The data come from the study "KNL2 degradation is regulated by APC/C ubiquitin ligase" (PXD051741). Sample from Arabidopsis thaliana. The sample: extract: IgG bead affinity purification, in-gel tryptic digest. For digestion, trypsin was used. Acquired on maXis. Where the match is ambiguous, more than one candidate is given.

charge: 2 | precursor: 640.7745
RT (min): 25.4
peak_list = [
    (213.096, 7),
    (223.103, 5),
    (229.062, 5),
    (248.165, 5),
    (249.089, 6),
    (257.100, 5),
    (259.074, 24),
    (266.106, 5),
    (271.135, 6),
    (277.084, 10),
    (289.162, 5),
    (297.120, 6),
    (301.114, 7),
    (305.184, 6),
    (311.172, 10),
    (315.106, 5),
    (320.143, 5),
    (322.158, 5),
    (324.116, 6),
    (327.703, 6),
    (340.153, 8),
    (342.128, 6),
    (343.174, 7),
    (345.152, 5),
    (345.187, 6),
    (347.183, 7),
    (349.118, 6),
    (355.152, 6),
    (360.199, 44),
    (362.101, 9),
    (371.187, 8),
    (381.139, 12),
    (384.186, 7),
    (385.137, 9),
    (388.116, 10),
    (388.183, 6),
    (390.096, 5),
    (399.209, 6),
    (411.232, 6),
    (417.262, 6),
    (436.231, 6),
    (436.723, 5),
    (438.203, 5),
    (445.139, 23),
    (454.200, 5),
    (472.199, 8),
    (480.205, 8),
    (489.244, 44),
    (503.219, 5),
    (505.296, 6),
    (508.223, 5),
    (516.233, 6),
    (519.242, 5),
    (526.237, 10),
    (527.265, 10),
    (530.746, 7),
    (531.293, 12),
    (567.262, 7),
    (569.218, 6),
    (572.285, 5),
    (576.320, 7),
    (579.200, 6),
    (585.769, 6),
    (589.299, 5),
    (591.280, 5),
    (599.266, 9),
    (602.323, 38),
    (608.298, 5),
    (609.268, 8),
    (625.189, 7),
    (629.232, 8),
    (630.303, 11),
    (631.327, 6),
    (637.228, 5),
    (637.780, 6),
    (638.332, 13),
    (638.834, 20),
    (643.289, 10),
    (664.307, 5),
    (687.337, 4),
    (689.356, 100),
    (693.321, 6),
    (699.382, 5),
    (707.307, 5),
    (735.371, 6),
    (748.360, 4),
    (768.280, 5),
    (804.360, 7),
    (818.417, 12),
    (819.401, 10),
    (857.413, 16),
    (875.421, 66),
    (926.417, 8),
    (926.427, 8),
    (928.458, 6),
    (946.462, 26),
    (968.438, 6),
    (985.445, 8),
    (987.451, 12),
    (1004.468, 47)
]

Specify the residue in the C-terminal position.
Residue: arginine (R).

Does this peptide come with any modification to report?
Yes, it bears oxidation on M2.

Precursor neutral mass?
Applying (m/z − 1.00728) × 2 yields 1279.534 Da.

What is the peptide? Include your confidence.
EM[Oxidation]EGESLEANR (secure, 99%)

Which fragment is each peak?
y2 289.162; y3 360.199; y4 489.244; y5 602.323; y6 689.356; y6^2+ 345.187; y8 875.421; y9 1004.468; b2 277.084; y3-NH3 343.174; y8-H2O 857.413; y9-NH3 987.451; b2-H2O 259.074; b3-CH4SO 342.128; b3-H2O 388.116; b4-H2O 445.139; a2 249.089

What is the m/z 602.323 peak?
It is y5 at m/z 602.323: the last 5 residues (LEANR), charge 1+.